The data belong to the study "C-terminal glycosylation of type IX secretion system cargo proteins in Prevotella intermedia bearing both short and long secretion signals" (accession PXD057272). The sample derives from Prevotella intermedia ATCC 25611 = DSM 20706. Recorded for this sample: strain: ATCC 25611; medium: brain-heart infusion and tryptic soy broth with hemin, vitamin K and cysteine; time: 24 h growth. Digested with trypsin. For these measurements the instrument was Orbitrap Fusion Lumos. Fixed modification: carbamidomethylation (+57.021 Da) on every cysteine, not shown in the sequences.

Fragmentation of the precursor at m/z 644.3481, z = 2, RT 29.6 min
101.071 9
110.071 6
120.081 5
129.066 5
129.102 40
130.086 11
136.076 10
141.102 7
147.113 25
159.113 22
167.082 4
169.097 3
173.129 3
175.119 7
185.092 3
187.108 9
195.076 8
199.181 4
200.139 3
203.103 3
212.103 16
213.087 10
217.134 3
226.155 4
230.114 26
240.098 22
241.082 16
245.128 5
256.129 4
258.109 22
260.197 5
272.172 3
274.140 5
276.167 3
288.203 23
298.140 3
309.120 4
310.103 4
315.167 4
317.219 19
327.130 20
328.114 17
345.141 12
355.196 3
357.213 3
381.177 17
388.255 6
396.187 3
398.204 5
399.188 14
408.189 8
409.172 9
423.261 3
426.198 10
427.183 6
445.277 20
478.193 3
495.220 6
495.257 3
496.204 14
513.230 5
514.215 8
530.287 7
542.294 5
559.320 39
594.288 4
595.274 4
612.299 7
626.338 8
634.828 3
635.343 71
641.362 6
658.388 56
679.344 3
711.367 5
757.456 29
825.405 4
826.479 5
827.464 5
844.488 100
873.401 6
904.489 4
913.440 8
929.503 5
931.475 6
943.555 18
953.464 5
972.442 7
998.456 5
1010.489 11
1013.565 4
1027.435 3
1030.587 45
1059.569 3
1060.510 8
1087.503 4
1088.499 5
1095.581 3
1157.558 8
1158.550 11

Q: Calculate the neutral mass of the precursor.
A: It is 1286.682 Da, since (m/z − 1.00728) × 2 gives that value.

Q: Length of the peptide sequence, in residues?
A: Its length is 13 residues.

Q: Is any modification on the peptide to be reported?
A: Modifications to report: none.

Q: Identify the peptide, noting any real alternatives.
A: QESVSVVNGAGLK, probability 0.99

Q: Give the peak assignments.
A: 101.07 is a1; 129.07 is int(GA); 129.10 is y1-H2O; 130.09 is y1-NH3; 147.11 is y1; 159.11 is int(SV-CO); 169.10 is int(SV-H2O); 187.11 is int(SV); 230.11 is a2; 240.10 is b2-H2O; 241.08 is b2-NH3; 256.13 is int(SVS-H2O); 258.11 is b2; 260.20 is y2; 274.14 is int(SVS); 317.22 is y3; 327.13 is b3-H2O; 328.11 is b3-NH3; 345.14 is b3; 388.26 is y4; 426.20 is b4-H2O; 427.18 is b4-NH3; 445.28 is y5; 513.23 is b5-H2O; 514.22 is b5-NH3; 542.29 is y6-NH3; 559.32 is y6; 612.30 is b6-H2O; 635.34 is parent-H2O++; 641.36 is y7-NH3; 658.39 is y7; 711.37 is b7-H2O; 757.46 is y8; 825.41 is b8-H2O; 826.48 is y9-H2O; 827.46 is y9-NH3; 844.49 is y9; 943.56 is y10; 953.46 is b10-H2O; 1010.49 is b11-H2O; 1013.57 is y11-NH3; 1030.59 is y11

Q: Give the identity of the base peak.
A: m/z 844.488 = y9; the last 9 residues (SVVNGAGLK), charge 1+.

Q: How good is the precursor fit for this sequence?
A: The calculated m/z equals 644.3488; accordingly, the error equals -1.1 ppm.

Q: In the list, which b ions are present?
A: b2 and b3.

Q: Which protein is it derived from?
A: SPOR domain-containing protein (PIOMA14_I_0526, A0A0S3UHU6), residues 95 to 107 (other genes whose proteins hold it: 5).